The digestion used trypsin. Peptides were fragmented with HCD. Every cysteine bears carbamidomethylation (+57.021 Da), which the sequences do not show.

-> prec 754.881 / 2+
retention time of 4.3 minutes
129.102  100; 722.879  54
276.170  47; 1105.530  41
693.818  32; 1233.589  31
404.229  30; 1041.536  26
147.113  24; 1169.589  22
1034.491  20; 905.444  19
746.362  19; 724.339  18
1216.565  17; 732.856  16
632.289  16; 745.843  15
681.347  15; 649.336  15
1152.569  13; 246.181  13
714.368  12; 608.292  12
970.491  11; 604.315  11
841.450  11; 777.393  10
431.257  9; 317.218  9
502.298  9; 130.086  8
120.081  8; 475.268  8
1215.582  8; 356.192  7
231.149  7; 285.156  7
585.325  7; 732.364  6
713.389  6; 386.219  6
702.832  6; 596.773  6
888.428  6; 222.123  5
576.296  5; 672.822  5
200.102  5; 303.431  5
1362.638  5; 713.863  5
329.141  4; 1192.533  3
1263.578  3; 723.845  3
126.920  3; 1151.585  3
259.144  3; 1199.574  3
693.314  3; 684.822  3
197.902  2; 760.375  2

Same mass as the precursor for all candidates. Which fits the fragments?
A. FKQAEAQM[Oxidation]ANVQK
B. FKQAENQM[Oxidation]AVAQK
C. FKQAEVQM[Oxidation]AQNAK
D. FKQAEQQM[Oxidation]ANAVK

D
Tally of matched b and y ions: 11 for A, 11 for B, 11 for C and 22 for D.

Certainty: 99%
Annotation: 147.113 y1; 246.181 y2; 317.218 y3; 431.257 y4; 502.298 y5; 649.336 y6; 777.393 y7; 905.444 y8; 1034.491 y9; 1105.530 y10; 1233.589 y11; 681.347 y12²⁺; 276.170 b2; 404.229 b3; 475.268 b4; 604.315 b5; 732.364 b6; 1192.533 b10; 596.773 b10²⁺; 1263.578 b11; 632.289 b11²⁺; 1362.638 b12; 129.102 y1-H2O; 130.086 y1-NH3; 713.389 y7-CH4SO; 760.375 y7-NH3; 841.450 y8-CH4SO; 888.428 y8-NH3; 970.491 y9-CH4SO; 1041.536 y10-CH4SO; 1169.589 y11-CH4SO; 1215.582 y11-H2O; 1216.565 y11-NH3; 608.292 y11-H2O²⁺; 259.144 b2-NH3; 386.219 b3-H2O; 1199.574 b11-CH4SO; 672.822 b12-H2O²⁺; 722.879 precursor-CH4SO²⁺; 746.362 precursor-NH3²⁺; 200.102 QA internal; 285.156 NAV internal; 356.192 ANAV internal; 120.081 imm. F